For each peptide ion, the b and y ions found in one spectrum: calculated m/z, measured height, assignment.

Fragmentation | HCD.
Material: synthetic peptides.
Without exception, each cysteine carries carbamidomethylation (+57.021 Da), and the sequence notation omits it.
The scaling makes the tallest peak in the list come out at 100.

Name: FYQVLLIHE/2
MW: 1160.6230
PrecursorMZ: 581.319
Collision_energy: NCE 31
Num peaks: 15
148.060 14 y1
285.119 100 y2
311.139 28 b2
398.203 37 y3
439.198 29 b3
507.785 2 y8++
507.792 2 b8++
511.287 25 y4
538.266 6 b4
624.372 34 y5
651.350 3 b5
723.440 38 y6
851.499 32 y7
1014.562 9 y8
1014.577 9 b8

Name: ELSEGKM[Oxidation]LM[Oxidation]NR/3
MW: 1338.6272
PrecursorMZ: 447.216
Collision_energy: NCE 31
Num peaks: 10
175.119 13 y1
243.134 6 b2
289.162 12 y2
348.662 4 y5++
412.710 10 y6++
436.197 13 y3
441.220 100 y7++
505.742 26 y8++
549.258 86 y9++
696.317 24 y5

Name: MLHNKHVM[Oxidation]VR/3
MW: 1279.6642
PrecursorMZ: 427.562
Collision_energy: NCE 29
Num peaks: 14
175.119 15 y1
245.132 17 b2
260.649 4 y4++
274.187 7 y2
329.179 37 y5++
382.191 15 b3
421.223 18 y3
450.248 32 y7++
518.777 100 y8++
520.291 29 y4
575.319 36 y9++
657.350 30 y5
785.445 15 y6
899.488 15 y7

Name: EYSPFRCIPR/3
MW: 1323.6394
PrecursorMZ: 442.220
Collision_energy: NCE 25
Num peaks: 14
136.589 1 y2++
175.119 1 y1
272.172 12 y2
273.147 1 y4++
293.113 1 b2
351.197 6 y5++
380.145 1 b3
385.256 1 y3
424.732 19 y6++
473.258 100 y7++
516.774 73 y8++
545.286 3 y4
598.306 5 y9++
780.367 1 b6

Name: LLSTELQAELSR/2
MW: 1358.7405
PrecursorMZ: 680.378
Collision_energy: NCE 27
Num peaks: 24
175.119 3 y1
227.175 41 b2
262.151 10 y2
314.207 10 b3
375.235 10 y3
408.732 1 y7++
415.255 1 b4
473.254 1 y8++
504.278 13 y4
523.777 2 y9++
544.298 10 b5
567.293 6 y10++
575.315 31 y5
623.836 5 y11++
657.382 4 b6
703.373 40 y6
785.440 3 b7
816.457 44 y7
856.477 2 b8
945.500 24 y8
985.520 1 b9
1046.548 22 y9
1133.580 100 y10
1246.664 4 y11

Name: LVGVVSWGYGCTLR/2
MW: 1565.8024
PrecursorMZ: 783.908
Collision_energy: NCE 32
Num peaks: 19
175.119 9 y1
213.160 37 b2
270.181 48 b3
288.203 3 y2
369.250 24 b4
389.251 2 y3
468.318 2 b5
506.737 2 y8++
549.281 3 y4
555.350 1 b6
606.303 15 y5
769.366 13 y6
826.388 59 y7
1012.467 39 y8
1099.499 100 y9
1198.567 76 y10
1297.636 4 y11
1354.657 43 y12
1453.726 1 y13

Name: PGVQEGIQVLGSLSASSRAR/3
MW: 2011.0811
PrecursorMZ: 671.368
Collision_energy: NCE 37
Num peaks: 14
155.081 89 b2
175.119 30 y1
254.150 39 b3
382.208 22 b4
496.268 14 y10++
552.810 22 y11++
602.344 17 y12++
666.373 39 y13++
751.426 100 y15++
815.947 64 y16++
879.977 82 y17++
929.511 26 y18++
958.021 57 y19++
991.528 15 y10

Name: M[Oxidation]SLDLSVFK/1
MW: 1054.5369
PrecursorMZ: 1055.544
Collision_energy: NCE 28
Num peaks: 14
235.075 12 b2
294.181 31 y2
348.159 20 b3
393.250 38 y3
463.186 72 b4
480.282 88 y4
576.270 34 b5
593.366 100 y5
663.302 34 b6
708.393 33 y6
762.370 24 b7
821.477 18 y7
908.509 17 y8
909.439 19 b8

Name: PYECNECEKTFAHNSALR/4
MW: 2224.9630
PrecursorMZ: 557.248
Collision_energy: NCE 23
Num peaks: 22
175.119 4 y1
233.130 30 y6+++
261.123 22 b2
349.191 8 y6++
359.240 5 y3
390.166 5 b3
446.272 13 y4
478.570 12 y12+++
508.767 8 y9++
521.584 4 y13+++
556.226 28 b13+++
559.599 4 y14+++
560.315 36 y5
572.815 4 y10++
594.240 25 b14+++
612.942 26 y15+++
623.251 12 b15+++
637.336 9 y11++
655.956 100 y16+++
710.311 80 y17+++
717.351 10 y12++
765.305 3 b12++

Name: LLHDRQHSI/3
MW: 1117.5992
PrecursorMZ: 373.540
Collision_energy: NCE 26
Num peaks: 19
110.071 11 immonium H
132.102 4 y1
219.134 9 y2
227.175 4 b2
320.680 1 y5++
356.193 2 y3
364.234 2 b3
378.193 3 y6++
382.214 1 b6++
446.723 100 y7++
450.744 7 b7++
479.261 1 b4
494.260 20 b8++
503.265 61 y8++
635.362 1 b5
640.353 5 y5
755.379 13 y6
763.421 2 b6
892.438 2 y7

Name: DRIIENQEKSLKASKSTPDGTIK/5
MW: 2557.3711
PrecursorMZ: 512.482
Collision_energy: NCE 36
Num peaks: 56
147.113 56 y1
260.197 20 y2
267.150 1 y5++
272.135 48 b2
314.177 4 b5++
315.676 57 y6++
316.178 21 y9+++
361.245 4 y3
366.200 3 y7++
371.198 3 b6++
385.219 100 b3
411.566 2 y12+++
418.266 41 y4
435.227 3 b7++
449.261 2 y13+++
473.764 6 y9++
478.272 3 y14+++
498.303 85 b4
509.283 12 b13+++
517.280 8 y10++
520.970 5 y15+++
533.293 28 y5
538.293 2 b14+++
552.798 17 y11++
563.796 2 b9++
563.984 6 y16+++
580.992 9 b15+++
606.670 4 y17+++
607.312 13 b10++
610.002 7 b16+++
616.846 8 y12++
627.346 48 b5
630.346 56 y6
643.685 8 b17+++
644.685 7 y18+++
663.854 4 b11++
673.388 3 y13++
676.036 6 b18+++
687.699 3 y19+++
714.378 3 b19+++
716.904 10 y14++
727.902 3 b12++
731.393 7 y7
733.385 3 b20+++
741.389 15 b6
763.420 3 b13++
767.068 2 b21+++
780.951 3 y15++
806.936 3 b14++
818.425 16 y8
845.473 3 y16++
869.448 4 b7
946.520 2 y9
998.490 6 b8
1033.552 2 y10
1104.589 2 y11